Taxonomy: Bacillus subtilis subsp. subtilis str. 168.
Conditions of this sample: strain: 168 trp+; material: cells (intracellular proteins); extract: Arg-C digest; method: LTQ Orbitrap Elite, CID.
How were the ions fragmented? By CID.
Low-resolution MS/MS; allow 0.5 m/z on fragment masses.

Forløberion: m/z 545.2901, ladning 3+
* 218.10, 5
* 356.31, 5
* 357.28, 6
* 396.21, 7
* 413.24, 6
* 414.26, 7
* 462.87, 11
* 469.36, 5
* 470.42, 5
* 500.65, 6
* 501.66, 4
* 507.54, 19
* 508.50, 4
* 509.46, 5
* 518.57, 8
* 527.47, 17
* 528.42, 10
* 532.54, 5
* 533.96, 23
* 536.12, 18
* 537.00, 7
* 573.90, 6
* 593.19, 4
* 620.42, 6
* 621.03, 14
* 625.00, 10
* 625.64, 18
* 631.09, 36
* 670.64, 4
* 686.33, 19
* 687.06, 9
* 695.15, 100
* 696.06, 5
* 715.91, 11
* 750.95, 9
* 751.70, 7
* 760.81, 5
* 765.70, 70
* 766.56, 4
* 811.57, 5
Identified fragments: y(13) 2+ or b(13) 2+ = 695.15 | y(12) 2+ or b(11) 2+ = 631.09 | y(14) 3+ = 507.54 | y(11) 2+ = 573.90 | a(2) = 218.10
Shortlist: {"NMQNFELLKAAGAVK": "probable, 90%"}
Mods: none; Elemental formula: C72H120N20O21S; Calculated mass: 1632.8658 Da; Backbone bonds with an ion: 2 of 14; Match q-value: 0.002; Source protein: Protein AroA(G) (aroA, P39912); Residues: 211-225; Protein's organism: Bacillus subtilis; Precursor neutral mass: 1632.848 Da